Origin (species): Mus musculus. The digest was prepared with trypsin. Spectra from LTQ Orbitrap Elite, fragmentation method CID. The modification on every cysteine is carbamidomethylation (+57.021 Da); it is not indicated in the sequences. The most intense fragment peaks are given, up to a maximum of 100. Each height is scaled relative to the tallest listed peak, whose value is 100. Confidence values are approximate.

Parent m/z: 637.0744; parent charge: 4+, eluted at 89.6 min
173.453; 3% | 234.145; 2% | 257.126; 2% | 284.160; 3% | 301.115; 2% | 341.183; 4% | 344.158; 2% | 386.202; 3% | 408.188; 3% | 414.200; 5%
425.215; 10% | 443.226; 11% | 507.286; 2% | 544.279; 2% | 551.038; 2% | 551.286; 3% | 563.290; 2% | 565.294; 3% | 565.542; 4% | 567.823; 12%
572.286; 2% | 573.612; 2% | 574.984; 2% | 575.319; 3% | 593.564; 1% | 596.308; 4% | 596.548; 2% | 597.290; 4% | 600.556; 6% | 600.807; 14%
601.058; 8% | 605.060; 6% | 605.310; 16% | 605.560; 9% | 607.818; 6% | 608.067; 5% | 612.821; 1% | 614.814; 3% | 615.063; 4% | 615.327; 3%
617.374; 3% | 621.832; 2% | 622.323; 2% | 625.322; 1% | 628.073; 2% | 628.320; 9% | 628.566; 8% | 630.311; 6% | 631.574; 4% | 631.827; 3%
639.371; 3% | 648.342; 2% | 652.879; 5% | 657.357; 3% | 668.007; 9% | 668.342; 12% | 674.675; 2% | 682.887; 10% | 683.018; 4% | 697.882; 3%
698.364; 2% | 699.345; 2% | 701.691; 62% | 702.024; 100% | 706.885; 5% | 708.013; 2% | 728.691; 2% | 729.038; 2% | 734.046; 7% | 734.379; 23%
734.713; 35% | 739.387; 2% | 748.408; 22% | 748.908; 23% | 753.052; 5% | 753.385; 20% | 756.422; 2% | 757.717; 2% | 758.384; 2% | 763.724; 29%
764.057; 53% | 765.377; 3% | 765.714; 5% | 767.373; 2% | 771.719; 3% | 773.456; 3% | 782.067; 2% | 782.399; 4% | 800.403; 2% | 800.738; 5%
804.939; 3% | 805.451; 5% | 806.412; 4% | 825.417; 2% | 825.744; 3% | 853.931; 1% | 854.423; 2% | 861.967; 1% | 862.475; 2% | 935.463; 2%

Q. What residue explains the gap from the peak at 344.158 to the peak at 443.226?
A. Gap of 99.068 observed, consistent with residue mass 99.068 for valine (V).

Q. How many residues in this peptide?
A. 22 amino acid residues.

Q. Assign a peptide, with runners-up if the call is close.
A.
1) AGQSVTIVAQYRPEEYSRFESK (prob. 98%)

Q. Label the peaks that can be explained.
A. 234.145: y2, 753.385: y6, 573.612: y13+++, 597.290: y14+++, 630.311: y15+++, 668.007: y16+++, 701.691: y17+++, 734.713: y18+++, 763.724: y19+++, 806.412: y20+++, 605.060: y20++++, 825.417: y21+++, 257.126: b3, 344.158: b4, 443.226: b5, 544.279: b6, 657.357: b7, 756.422: b8, 800.403: b21+++, 648.342: y5-H2O, 425.215: b5-H2O, 605.310: y20++++ isotope, 605.560: y20++++ 2nd isotope, 668.342: y16+++ isotope, 702.024: y17+++ isotope, 764.057: y19+++ isotope, 800.738: b21+++ isotope, 825.744: y21+++ isotope